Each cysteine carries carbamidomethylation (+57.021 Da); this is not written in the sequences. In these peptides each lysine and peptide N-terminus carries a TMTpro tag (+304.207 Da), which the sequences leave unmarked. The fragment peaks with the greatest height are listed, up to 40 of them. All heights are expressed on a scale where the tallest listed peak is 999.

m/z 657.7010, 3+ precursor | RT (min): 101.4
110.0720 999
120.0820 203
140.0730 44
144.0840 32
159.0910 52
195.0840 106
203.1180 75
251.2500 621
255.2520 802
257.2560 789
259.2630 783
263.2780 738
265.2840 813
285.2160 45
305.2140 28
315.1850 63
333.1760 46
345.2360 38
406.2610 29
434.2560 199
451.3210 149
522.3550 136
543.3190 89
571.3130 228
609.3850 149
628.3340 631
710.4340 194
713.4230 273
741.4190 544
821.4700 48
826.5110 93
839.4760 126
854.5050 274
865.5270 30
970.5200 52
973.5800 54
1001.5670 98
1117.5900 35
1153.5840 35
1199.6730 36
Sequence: EHGLIFMETSAK
Probability correct: 0.99
Mods: only the fixed ones
Mass error: +1.0 ppm
Bonds covered: 11 of 11
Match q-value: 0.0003
Peaks accounted for:
- 110.0720: imm(H)
- 120.0820: imm(F)
- 305.2140: intact tag
- 406.2610: a1
- 434.2560: b1
- 451.3210: y1
- 522.3550: y2
- 543.3190: a2
- 571.3130: b2
- 609.3850: y3
- 628.3340: b3
- 710.4340: y4
- 713.4230: a4
- 741.4190: b4
- 821.4700: y5-H2O
- 826.5110: a5
- 839.4760: y5
- 854.5050: b5
- 970.5200: y6
- 973.5800: a6
- 1001.5670: b6
- 1117.5900: y7

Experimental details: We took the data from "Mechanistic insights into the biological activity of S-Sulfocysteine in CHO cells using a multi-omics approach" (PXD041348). Organism(s): Cricetulus griseus. Recorded for this sample: run type: fraction series; strain: CHO-K1 GS; material: cells; extract: tryptic peptides, high pH reversed-phase fraction; fraction: fraction 3. Proteolysis: trypsin. Mass spectrometer used: timsTOF Pro.